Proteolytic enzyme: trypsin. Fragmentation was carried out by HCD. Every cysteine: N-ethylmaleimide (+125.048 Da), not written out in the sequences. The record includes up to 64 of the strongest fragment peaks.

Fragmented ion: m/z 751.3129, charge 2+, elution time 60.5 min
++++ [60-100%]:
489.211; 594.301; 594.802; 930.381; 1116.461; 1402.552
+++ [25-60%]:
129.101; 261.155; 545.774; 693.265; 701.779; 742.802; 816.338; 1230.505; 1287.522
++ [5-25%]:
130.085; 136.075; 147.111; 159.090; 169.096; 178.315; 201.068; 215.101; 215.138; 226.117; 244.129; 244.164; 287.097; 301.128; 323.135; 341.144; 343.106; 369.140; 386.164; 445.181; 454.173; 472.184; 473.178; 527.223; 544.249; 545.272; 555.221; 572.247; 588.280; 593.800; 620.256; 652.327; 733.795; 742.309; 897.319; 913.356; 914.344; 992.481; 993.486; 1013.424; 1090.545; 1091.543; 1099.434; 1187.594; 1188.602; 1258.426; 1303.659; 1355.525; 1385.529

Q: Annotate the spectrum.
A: 129.101 [y_1-H2O], 130.085 [y_1-NH3], 147.111 [y_1], 159.090 [immonium W], 215.101 [b_2], 244.129 [a_3], 261.155 [y_2], 287.097 [DGN internal], 301.128 [NW internal], 343.106 [NC internal], 369.140 [b_4-NH3], 386.164 [b_4], 472.184 [y_3-NH3], 473.178 [DGNW internal], 489.211 [y_3], 544.249 [a_5], 555.221 [b_5-NH3], 572.247 [b_5], 588.280 [y_4], 693.265 [y_10-NH3++], 701.779 [y_10++], 742.309 [precursor-H2O++], 742.802 [precursor-NH3++], 816.338 [y_5], 897.319 [b_7-NH3], 913.356 [y_6-NH3], 914.344 [b_7], 930.381 [y_6], 1013.424 [b_8], 1099.434 [y_7-NH3], 1116.461 [y_7], 1230.505 [y_8], 1287.522 [y_9], 1355.525 [b_10], 1385.529 [y_10-NH3], 1402.552 [y_10]

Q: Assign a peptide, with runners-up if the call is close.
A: VDGNWNCVCNK
Confidence: firm